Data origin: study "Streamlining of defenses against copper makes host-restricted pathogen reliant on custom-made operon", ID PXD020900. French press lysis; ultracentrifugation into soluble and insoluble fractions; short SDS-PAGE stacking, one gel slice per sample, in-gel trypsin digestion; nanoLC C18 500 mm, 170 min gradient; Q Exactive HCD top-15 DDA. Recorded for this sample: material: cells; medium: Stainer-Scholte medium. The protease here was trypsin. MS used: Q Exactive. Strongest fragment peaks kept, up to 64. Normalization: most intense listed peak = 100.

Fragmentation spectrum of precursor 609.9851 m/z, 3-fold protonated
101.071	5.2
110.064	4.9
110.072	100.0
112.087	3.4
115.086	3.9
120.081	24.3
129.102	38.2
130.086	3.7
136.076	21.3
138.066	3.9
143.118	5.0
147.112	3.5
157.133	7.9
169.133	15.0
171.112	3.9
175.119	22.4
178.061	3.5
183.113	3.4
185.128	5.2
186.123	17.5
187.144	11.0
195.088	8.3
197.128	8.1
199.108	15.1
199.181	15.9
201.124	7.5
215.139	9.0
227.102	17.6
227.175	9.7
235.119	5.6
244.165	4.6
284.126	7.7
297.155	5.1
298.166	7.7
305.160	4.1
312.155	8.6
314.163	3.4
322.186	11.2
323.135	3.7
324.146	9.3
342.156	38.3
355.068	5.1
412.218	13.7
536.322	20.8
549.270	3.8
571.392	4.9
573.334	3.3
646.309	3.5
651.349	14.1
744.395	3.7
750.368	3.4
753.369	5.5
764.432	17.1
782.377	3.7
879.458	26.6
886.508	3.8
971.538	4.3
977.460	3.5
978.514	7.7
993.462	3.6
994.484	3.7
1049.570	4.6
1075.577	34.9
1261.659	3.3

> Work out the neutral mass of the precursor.
The calculation (m/z − 1.00728) × 3 returns 1826.933 Da.

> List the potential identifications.
* FGHPEGKPVDLDTLFR - confident

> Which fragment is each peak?
y1 175.119
y2 322.186
y4 536.322
y5 651.349
y6 764.432
y7 879.458
y8 978.514
y9 1075.577
b3 342.156
b7 753.369
y2-NH3 305.160
b3-H2O 324.146
a3 314.163
internal PV-CO 169.133
internal GK 186.123
internal TL-CO 187.144
internal GH 195.088
internal PV 197.128
internal PE-CO 199.108
internal TL 215.139
internal PE 227.102
internal HP 235.119
internal PEG 284.126
internal PVD 312.155
internal PEGK 412.218
H immonium 110.072
R-NH3 immonium 112.087
F immonium 120.081

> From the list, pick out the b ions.
b3 and b7.